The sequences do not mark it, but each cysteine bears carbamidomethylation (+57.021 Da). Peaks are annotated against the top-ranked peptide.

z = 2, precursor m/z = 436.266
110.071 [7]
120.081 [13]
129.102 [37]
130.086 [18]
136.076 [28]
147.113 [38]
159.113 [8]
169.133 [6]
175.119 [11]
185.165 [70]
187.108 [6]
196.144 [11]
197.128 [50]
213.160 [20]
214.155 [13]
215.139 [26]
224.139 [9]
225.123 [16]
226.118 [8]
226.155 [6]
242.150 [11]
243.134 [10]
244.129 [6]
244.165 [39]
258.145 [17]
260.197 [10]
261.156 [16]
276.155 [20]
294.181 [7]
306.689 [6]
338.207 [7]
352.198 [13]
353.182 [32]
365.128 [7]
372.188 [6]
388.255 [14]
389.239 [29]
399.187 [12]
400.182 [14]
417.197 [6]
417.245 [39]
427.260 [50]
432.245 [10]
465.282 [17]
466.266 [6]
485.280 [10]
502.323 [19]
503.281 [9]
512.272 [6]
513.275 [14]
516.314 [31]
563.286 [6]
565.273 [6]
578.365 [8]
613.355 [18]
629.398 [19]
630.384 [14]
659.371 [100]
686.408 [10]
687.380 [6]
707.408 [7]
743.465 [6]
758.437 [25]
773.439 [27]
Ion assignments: 147.113 [y1 +K] | 260.197 [y2 +I] | 388.255 [y4 +GA] | 503.281 [y5 +D] | 659.371 [y7 +GV] | 758.437 [y8 +V] | 213.160 [b2 +IV] | 129.102 [y1-H2O] | 130.086 [y1-NH3] | 466.266 [b5-H2O] | 707.408 [b8-H2O] | 185.165 [a2] | 427.260 [p-H2O 2+]
Peptide call: IVGVDGAIK 95%
Modified residues: none; Matched intensity: 35%; Bond coverage: 6 of 8; Neutral mass: 870.517 Da; Order not shown by the fragments: G3-V4, G6-A7
Apparently also in the isolation window: QLQILEK, charge 2, m/z 436.27; its peaks: 242.150 [b2] | 276.155 [y2] | 389.239 [y3] | 502.323 [y4] | 630.384 [y5] | 743.465 [y6]

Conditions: Source organism: Homo sapiens. Experimental condition: strain: U2OS; material: cells; genotype: overexpression of TMEM55B-GFP; extract: GFP immunoprecipitation, gel bands. Proteolytic enzyme: trypsin. Instrument and fragmentation method: Orbitrap Fusion Lumos, HCD.